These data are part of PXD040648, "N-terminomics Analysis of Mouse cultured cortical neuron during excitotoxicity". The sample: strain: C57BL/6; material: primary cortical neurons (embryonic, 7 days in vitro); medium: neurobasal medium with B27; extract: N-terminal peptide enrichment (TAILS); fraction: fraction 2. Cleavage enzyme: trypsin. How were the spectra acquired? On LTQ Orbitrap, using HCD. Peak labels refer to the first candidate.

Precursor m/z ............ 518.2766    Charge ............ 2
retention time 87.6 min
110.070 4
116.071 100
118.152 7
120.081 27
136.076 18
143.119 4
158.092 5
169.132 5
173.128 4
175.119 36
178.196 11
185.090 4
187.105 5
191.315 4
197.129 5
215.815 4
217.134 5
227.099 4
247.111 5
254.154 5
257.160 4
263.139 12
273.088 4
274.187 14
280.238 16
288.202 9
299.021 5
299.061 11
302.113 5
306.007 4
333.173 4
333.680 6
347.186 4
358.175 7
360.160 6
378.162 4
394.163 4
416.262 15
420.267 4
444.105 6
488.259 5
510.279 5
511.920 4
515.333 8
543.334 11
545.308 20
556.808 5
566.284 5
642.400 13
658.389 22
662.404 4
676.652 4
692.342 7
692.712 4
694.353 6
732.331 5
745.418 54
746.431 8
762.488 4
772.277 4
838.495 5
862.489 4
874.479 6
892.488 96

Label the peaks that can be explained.
175.119 [y1 +R] | 288.202 [y2 +L] | 416.262 [y3 +Q] | 545.308 [y4 +E] | 658.389 [y5 +L] | 745.418 [y6 +S] | 892.488 [y7 +F] | 378.162 [b3 +[+28.0313]-DFS] | 158.092 [y1-NH3] | 874.479 [y7-H2O] | 360.160 [b3-H2O] | 116.071 [a1] | 263.139 [a2] | 120.081 [imm. F]

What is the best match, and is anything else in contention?
[+28.0313]-DFSLEQLR - probable, 90%